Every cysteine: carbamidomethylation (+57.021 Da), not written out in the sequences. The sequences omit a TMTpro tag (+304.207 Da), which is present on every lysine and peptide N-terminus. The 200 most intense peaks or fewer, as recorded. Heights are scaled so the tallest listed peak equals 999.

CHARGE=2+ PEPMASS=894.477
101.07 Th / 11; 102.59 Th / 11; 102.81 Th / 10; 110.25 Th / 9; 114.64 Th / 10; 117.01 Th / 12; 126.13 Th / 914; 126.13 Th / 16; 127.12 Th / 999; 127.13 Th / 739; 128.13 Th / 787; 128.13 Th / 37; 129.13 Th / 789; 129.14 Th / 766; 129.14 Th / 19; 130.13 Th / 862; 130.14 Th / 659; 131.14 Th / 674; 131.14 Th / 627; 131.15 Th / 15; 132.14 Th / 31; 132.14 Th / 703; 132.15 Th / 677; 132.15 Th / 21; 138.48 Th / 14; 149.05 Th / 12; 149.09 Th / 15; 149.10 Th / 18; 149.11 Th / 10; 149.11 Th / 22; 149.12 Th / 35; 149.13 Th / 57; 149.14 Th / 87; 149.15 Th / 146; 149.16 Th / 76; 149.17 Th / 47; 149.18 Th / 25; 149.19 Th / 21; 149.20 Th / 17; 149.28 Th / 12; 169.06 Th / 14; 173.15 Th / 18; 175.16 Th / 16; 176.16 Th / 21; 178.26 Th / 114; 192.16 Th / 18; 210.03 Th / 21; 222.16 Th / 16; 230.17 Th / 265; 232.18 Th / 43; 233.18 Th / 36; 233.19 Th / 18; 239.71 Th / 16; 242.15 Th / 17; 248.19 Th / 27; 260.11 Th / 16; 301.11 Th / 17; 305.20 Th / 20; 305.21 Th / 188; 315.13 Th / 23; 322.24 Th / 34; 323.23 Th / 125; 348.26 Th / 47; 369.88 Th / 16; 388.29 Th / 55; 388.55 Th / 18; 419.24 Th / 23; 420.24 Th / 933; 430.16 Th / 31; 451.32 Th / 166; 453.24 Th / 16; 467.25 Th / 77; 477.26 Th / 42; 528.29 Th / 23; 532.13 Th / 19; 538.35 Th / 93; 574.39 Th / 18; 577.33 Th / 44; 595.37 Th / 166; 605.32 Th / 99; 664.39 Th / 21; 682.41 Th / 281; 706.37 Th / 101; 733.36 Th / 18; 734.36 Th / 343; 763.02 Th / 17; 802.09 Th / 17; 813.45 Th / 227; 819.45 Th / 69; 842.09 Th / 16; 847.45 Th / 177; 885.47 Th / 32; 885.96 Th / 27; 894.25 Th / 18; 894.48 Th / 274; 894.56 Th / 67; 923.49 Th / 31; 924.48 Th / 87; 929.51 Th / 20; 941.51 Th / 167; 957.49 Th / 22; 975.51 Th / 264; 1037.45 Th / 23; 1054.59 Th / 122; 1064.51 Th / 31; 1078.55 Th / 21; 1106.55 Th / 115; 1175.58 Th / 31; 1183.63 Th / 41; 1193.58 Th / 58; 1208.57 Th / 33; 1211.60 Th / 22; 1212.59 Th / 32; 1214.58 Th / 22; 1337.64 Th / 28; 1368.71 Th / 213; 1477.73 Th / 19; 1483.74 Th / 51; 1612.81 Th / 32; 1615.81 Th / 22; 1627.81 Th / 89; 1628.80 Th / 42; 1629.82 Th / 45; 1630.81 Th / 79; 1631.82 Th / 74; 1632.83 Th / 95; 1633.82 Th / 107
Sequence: N(+0.98)GQEIQMSGSK
Posterior probability: 99%
Modified residues: deamidation on N1; Elemental formula: C62[13C]14H128N16[15N]4O26S; Residues the ladder does not order: none
Explained peaks: {"451.32": "y(1) +K", "538.35": "y(2) +S", "595.37": "y(3) +G", "682.41": "y(4) +S", "813.45": "y(5) +M", "941.51": "y(6) +Q", "1054.59": "y(7) +I", "1183.63": "y(8) +E", "1368.71": "y(10) +GQ", "420.24": "b(1) +N(+0.98)", "477.26": "b(2) +G", "605.32": "b(3) +Q", "734.36": "b(4) +E", "847.45": "b(5) +I", "975.51": "b(6) +Q", "1106.55": "b(7) +M", "1193.58": "b(8) +S", "1337.64": "b(10) +GS", "664.39": "y(4)-H2O", "923.49": "y(6)-H2O", "924.48": "y(6)-NH3", "957.49": "b(6)-H2O", "1175.58": "b(8)-H2O", "577.33": "a(3)", "706.37": "a(4)", "819.45": "a(5)", "1078.55": "a(7)", "885.47": "prec-H2O 2+", "894.48": "prec 2+", "242.15": "int(IQ)", "260.11": "int(QM)", "315.13": "int(GQE)", "101.07": "immonium Q", "305.21": "intact tag", "126.13": "reporter ion", "126.13": "reporter ion", "127.12": "reporter ion", "127.13": "reporter ion", "128.13": "reporter ion", "128.13": "reporter ion", "129.13": "reporter ion", "129.14": "reporter ion", "129.14": "reporter ion", "130.13": "reporter ion", "130.14": "reporter ion", "131.14": "reporter ion", "131.14": "reporter ion", "131.15": "reporter ion", "132.14": "reporter ion", "132.14": "reporter ion", "132.15": "reporter ion", "132.15": "reporter ion", "885.96": "prec-H2O 2+ isotope"}

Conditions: Biological source: Mus musculus. The sample: material: heart. The protease used was trypsin. Fragmentation was carried out by HCD, with Orbitrap Fusion Lumos as the instrument.